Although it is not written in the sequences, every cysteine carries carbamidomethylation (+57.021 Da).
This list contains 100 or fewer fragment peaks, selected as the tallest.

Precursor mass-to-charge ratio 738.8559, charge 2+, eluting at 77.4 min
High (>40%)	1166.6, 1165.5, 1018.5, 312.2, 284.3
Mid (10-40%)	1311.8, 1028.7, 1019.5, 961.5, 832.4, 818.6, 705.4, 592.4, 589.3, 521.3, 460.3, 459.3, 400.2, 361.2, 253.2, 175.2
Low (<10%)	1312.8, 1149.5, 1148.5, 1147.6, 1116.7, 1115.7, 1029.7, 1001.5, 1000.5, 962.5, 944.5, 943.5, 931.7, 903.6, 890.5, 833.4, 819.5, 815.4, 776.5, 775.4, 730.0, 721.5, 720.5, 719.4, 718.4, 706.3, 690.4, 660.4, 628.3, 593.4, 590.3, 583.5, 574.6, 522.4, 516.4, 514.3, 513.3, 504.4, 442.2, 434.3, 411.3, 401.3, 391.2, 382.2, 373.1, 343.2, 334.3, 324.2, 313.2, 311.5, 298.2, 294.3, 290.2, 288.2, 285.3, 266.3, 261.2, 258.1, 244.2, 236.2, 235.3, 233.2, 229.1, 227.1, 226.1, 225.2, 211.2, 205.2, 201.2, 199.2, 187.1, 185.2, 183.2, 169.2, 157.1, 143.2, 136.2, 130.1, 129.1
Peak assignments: 175.2 y1; 290.2 y2; 361.2 y3; 460.3 y4; 589.3 y5; 718.4 y6; 832.4 y7; 961.5 y8; 1018.5 y9; 1165.5 y10; 199.2 b2; 312.2 b3; 459.3 b4; 516.4 b5; 157.1 y1-H2O; 343.2 y3-H2O; 815.4 y7-NH3; 943.5 y8-H2O; 1001.5 y9-NH3; 1147.6 y10-H2O; 1148.5 y10-NH3; 294.3 b3-H2O; 284.3 a3; 590.3 y5 isotope; 719.4 y6 isotope; 833.4 y7 isotope; 944.5 y8-H2O isotope; 962.5 y8 isotope; 1019.5 y9 isotope; 1149.5 y10-NH3 isotope; 1166.6 y10 isotope
Putative IDs:
* (fo)-IGIFGENEEVADR, 0.85
Elemental formula: C63H97N17O24 | Error: +5.4 ppm | Matched intensity: 57% | Bond coverage: 11 of 12 | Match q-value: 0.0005 | Source protein: Sarcoplasmic/endoplasmic reticulum calcium ATPase 1 (ATP2A1, O14983) | Residues: 639-651 | Taxon: Homo sapiens | Measured neutral mass: 1475.697 Da | Stretches of unproven order: I1-G2

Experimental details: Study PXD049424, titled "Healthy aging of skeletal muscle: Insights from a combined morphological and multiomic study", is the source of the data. organism=Homo sapiens. Sample conditions: material: skeletal muscle biopsy; clinical group: healthy (no neuromuscular disorder); extract: whole tissue protein lysate, tryptic digest. The digesting enzyme was trypsin. The instrument was Orbitrap Fusion Lumos, and the fragmentation method was HCD. Fragments were measured at unit resolution, so match them within 0.5 m/z.